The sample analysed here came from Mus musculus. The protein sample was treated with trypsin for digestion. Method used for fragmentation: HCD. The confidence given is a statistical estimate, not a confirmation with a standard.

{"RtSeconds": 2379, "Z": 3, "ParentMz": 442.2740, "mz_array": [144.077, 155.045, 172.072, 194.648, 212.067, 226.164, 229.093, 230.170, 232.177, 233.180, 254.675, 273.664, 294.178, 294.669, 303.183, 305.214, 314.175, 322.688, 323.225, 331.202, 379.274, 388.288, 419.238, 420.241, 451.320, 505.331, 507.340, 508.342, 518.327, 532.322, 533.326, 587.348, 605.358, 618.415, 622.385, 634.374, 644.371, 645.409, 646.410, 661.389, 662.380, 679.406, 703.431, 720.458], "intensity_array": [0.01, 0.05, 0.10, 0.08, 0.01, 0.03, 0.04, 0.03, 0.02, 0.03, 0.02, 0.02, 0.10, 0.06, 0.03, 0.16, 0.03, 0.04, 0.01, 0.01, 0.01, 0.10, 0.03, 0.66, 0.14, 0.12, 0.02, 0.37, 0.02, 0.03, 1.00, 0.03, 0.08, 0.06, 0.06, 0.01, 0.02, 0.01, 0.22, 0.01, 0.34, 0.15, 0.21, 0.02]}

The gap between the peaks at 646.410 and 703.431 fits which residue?
The gap equals 57.021 and corresponds to glycine (G), which has a residue mass of 57.021.

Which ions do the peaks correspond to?
533.33 (b2), 420.24 (b1), 508.34 (y2), 662.38 (y4-NH3), 646.41 (b3), 703.43 (b4), 305.21 (whole tag), 679.41 (y4), 451.32 (y1), 505.33 (a2), 172.07 (internal GN), 605.36 (y3-NH3), 622.39 (y3), 618.42 (a3), 229.09 (internal GNG), 226.16 (y1++), 303.18 (y3-NH3++), 254.68 (y2++), 144.08 (internal GN-CO)

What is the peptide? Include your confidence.
1. (tmtpro)-DLLGNGK(tmtpro) (confidence 99%)

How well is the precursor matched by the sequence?
m/z (calc) = 442.2742; error = -0.4 ppm.